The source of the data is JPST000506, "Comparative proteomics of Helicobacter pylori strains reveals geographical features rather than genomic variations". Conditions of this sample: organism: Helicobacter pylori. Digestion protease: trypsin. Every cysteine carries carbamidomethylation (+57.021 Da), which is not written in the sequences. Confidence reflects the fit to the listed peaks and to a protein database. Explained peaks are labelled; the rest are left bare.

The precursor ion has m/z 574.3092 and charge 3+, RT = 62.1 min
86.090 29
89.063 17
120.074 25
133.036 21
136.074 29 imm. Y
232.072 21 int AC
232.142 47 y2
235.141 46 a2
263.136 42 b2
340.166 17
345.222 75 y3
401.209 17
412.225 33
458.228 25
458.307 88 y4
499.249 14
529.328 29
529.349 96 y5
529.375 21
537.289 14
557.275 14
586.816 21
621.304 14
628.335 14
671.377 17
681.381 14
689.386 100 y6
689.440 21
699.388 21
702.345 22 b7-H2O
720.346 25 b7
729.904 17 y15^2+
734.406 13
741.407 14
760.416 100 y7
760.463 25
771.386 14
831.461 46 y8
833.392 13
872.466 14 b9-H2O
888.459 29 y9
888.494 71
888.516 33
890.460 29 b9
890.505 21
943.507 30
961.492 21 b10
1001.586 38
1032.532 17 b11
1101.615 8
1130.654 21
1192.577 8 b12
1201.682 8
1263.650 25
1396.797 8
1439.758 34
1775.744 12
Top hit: VYLGSAELGAACALLGR
ID confidence: high
Not ruled out: none found
Mods: only the fixed ones
Calculated mass: 1719.8978 Da
Precursor error: +4.6 ppm
Backbone bonds with an ion: 10 of 16
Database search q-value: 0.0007
Taxon: Helicobacter pylori
Residues the ladder does not order: V1-Y2, L3-E7, G16-R17